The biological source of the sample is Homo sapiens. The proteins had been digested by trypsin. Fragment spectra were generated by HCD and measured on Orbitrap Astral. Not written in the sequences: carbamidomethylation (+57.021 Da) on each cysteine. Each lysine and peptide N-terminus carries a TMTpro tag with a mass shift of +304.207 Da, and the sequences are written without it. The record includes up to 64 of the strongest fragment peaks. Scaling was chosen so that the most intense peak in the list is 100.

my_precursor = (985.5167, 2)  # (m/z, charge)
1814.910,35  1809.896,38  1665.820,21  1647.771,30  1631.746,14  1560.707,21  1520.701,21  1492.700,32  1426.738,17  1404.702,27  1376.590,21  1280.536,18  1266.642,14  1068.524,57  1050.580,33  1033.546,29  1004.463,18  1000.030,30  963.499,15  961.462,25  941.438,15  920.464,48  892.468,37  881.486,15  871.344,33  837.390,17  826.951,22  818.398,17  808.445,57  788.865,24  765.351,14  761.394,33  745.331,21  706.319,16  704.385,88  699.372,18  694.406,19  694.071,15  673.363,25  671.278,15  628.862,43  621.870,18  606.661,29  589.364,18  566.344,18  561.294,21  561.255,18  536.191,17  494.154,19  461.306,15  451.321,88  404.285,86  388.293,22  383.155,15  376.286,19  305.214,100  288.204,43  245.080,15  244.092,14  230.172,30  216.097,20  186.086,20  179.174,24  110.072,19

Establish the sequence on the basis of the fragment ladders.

A precursor at m/z 985.5167 with charge 2+ means a neutral mass of 1969.019 Da.

y-ion ladder, read starting at the C-terminus, from H2O plus a proton (19.018):
y1 451.321: +432.303 = K(+304.21)
y2 566.344: +115.023 = D
y3 694.406: +128.062 = Q
y4 808.445: +114.039 = N
y6 1050.580: +242.135 = a gap that could be E + L/I
y8 1266.642: +216.062 = a gap that could be D + T, or E + S
From the last y ion to the whole peptide (MH+): 703.38 = a gap of unknown composition

Starting from a proton (1.007), the b series reads from the N-terminus:
b1 404.285: +403.278 = V with the terminal +304.21
b2 461.306: +57.021 = G
b3 589.364: +128.058 = Q
b4 704.385: +115.021 = D
b6 920.464: +216.079 = a gap that could be D + T, or E + S
b7 1033.546: +113.082 = L/I
b? 1404.702: +371.156 = a gap of unknown composition
MH+ minus water minus the last b ion: 547.31 = a gap that could be D + K(+304.21)

From b 1033.546, y 808.445 and the neutral mass: 129.04 = E

So far the sequence reads VGQD[216.079 Da]LENQDK, with masses in place of the unread parts. I and L are not distinguished.

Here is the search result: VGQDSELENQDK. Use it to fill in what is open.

Gap 216.079 -> SE (216.075)
Peptide mass: 1969.025 Da (calculated).

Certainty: 99%
Marked peaks: cleaved tag = 305.214, a1 = 376.286, b1 = 404.285, y1 = 451.321, b2 = 461.306, y2 = 566.344, b3 = 589.364, y3 = 694.406, b4 = 704.385, y4 = 808.445, a6 = 892.468, b6 = 920.464, b7 = 1033.546, y6 = 1050.580, y8 = 1266.642, b10 = 1404.702, y10-NH3 = 1492.700